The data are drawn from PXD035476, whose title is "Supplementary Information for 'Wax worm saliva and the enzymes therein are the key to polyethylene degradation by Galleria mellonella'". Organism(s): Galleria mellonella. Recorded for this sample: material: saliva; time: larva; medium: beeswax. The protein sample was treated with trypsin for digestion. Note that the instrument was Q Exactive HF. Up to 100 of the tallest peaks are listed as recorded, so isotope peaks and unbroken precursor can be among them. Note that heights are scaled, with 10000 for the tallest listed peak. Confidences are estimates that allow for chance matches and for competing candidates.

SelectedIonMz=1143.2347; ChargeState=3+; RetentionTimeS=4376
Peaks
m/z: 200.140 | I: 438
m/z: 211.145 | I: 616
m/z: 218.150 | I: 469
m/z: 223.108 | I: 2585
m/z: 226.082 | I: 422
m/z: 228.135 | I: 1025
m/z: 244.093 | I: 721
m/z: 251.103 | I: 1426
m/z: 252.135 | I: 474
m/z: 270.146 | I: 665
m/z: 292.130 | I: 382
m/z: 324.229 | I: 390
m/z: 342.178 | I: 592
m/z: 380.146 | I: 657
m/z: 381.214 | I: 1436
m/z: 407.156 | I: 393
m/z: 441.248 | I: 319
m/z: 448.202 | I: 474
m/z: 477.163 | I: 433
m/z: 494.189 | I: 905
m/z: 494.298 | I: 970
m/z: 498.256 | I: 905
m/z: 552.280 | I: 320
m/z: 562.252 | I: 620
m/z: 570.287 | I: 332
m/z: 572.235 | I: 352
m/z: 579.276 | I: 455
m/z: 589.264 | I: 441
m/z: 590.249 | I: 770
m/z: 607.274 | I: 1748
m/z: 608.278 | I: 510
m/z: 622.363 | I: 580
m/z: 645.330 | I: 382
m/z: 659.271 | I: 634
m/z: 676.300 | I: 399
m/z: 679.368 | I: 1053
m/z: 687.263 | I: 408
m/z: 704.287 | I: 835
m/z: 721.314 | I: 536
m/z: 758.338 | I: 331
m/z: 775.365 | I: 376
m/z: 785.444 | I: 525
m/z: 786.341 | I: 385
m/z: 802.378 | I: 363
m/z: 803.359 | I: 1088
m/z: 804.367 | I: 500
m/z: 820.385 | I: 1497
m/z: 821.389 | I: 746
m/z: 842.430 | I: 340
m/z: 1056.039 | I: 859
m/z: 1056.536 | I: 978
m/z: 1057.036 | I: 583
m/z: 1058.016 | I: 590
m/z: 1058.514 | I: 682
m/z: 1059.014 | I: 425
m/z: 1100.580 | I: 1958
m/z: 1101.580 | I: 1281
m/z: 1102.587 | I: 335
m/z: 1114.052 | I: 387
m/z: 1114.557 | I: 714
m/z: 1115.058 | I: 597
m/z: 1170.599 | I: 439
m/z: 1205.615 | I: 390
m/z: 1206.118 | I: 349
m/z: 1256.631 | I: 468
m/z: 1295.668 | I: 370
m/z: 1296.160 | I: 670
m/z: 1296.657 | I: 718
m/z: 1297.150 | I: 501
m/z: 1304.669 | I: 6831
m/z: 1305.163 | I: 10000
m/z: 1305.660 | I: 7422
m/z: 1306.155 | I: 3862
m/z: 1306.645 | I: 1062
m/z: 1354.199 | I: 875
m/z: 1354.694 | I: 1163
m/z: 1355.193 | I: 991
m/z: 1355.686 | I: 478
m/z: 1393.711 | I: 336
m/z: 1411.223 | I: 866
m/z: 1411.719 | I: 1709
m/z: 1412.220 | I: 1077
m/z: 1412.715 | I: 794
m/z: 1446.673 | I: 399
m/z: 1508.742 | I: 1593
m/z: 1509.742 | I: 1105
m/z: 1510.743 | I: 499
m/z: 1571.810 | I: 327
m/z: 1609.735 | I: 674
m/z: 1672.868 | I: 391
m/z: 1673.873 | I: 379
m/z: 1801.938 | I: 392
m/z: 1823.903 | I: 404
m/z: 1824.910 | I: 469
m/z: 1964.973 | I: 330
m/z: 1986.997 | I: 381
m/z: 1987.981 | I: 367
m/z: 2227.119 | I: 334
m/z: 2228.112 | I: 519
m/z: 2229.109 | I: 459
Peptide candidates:
* SYENLNVPTALDFYQTSLRDPAFYQLYAK (almost certain, 99%)
Modifications: none
Error: +1.5 ppm
Explained intensity: 79%
Bond coverage: 15 of 28
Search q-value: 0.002
Species: Galleria mellonella
Precursor neutral mass: 3426.682 Da
Specificity: one end was not made by the enzyme
Annotated peaks: y2-H2O 200.140, y2 218.150, a2 223.108, int. EN-H2O 226.082, int. NL 228.135, int. EN 244.093, b2 251.103, int. PTA-H2O 252.135, int. PTA 270.146, int. YQ 292.130, int. NLN 342.178, b3 380.146, y3 381.214, int. YEN 407.156, int. NLNV 441.248, b4-NH3 477.163, b4 494.189, y4 494.298, int. PTALD 498.256, int. FYQL 552.280, a5 579.276, b5-H2O 589.264, b5-NH3 590.249, b5 607.274, b5 M+1 608.278, y5 622.363, int. PTALDF 645.330, b6-NH3 704.287, b6 721.314, b7-H2O 802.378, b7-NH3 803.359, b7-NH3 M+1 804.367, b7 820.385, b7 M+1 821.389, y17²⁺ 1056.039, y17²⁺ M+1 1056.536, y17²⁺ M+2 1057.036, y9 1100.580, y9 M+1 1101.580, y9 M+2 1102.587, y20²⁺ 1205.615, y20²⁺ M+1 1206.118, y22-H2O²⁺ 1295.668, y22-NH3²⁺ 1296.160, y22-NH3²⁺ M+1 1296.657, y22-NH3²⁺ M+2 1297.150, y22²⁺ 1304.669, y22²⁺ M+1 1305.163, y22²⁺ M+2 1305.660, y22²⁺ M+3 1306.155, y23²⁺ 1354.199, y23²⁺ M+1 1354.694, y23²⁺ M+2 1355.193, y23²⁺ M+3 1355.686, y24²⁺ 1411.223, y24²⁺ M+1 1411.719, y24²⁺ M+2 1412.220, y24²⁺ M+3 1412.715, b13-H2O 1446.673, y13 1571.810, b14-H2O 1609.735, y14 1672.868, y14 M+1 1673.873